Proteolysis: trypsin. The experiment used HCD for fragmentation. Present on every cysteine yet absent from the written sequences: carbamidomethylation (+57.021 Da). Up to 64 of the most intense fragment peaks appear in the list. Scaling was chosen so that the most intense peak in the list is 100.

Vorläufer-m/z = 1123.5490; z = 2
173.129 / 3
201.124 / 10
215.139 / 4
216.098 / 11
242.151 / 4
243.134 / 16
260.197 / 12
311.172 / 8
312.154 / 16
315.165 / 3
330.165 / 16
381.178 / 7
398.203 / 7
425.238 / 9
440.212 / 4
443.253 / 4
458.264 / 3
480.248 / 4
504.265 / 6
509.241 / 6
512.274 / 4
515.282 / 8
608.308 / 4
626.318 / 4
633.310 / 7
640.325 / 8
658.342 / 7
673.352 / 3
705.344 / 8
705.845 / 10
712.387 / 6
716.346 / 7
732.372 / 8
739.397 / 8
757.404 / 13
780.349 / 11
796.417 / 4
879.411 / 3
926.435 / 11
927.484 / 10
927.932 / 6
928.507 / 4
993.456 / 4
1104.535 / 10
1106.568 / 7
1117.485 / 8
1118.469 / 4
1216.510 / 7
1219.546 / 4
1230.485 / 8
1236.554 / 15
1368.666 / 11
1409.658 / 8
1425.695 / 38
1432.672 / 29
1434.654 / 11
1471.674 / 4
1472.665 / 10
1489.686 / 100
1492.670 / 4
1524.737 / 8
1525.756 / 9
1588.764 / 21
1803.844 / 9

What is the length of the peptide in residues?
Number of residues: 20.

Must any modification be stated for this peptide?
Yes, the peptide carries oxidation on M15.

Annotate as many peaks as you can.
* 260.197 = y2
* 504.265 = y4
* 633.310 = y5
* 780.349 = y6
* 879.411 = y7
* 993.456 = y8
* 1236.554 = y10
* 1432.672 = y12
* 1489.686 = y13
* 1588.764 = y14
* 1803.844 = y16
* 243.134 = b2
* 330.165 = b3
* 443.253 = b4
* 658.342 = b6
* 757.404 = b7
* 716.346 = y6-CH4SO
* 1368.666 = y12-CH4SO
* 1425.695 = y13-CH4SO
* 1471.674 = y13-H2O
* 1472.665 = y13-NH3
* 312.154 = b3-H2O
* 425.238 = b4-H2O
* 512.274 = b5-H2O
* 640.325 = b6-H2O
* 739.397 = b7-H2O
* 796.417 = b8-H2O
* 1106.568 = b11-H2O
* 215.139 = a2
* 173.129 = int(SL-CO)
* 201.124 = int(SL)
* 216.098 = int(SQ)
* 311.172 = int(PVN)
* 315.165 = int(SQV)
* 440.212 = int(PVNE)

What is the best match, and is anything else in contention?
LESLSQVGPVNENVM[Oxidation]EEDLK
Conf.: 99%
Also possible: none close

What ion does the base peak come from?
That's y13 at m/z 1489.686, in other words the last 13 residues (GPVNENVMEEDLK), charge 1+.

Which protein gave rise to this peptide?
Zinc finger protein 638 (ZNF638, Q14966), residues 1821 to 1840.

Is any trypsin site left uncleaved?
Missed cleavages: none.

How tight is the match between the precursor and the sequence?
Expected m/z 1123.5465; deviation +2.2 ppm.